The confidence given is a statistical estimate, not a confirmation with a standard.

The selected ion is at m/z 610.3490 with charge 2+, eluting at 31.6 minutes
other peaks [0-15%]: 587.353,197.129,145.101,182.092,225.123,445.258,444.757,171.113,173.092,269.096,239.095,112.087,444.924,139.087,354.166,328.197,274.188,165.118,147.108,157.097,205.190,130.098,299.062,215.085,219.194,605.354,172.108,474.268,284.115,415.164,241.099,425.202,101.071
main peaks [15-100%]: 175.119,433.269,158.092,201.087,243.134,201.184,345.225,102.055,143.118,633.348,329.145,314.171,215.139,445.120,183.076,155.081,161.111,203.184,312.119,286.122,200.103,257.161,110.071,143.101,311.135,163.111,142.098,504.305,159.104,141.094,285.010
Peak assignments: 175.12 [y_1 +R], 274.19 [y_2 +V], 345.23 [y_3 +A], 474.27 [y_4 +E], 587.35 [y_5 +L], 433.27 [b_1 +[iTRAQ8plex]-Q], 504.31 [b_2 +A], 633.35 [b_3 +E], 158.09 [y_1-NH3], 257.16 [y_2-NH3], 328.20 [y_3-NH3], 605.35 [a_3], 314.17 [int AEL], 101.07 [imm Q], 102.06 [imm E], 112.09 [imm R-NH3]
Peptide: [iTRAQ8plex]-QAELEAVR - 99%
Elemental formula: C45[13C]7H90N15[15N]O17
Precursor error: -3.3 ppm
Explained intensity: 35%
Bond coverage: 7 of 7
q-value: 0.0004
Order taken from the database: none

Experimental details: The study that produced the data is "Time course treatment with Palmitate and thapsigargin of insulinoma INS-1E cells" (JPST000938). The specimen is from Rattus rattus. Protease used: trypsin. Mass spectrometer: LTQ Orbitrap Velos. Fragmentation method: HCD.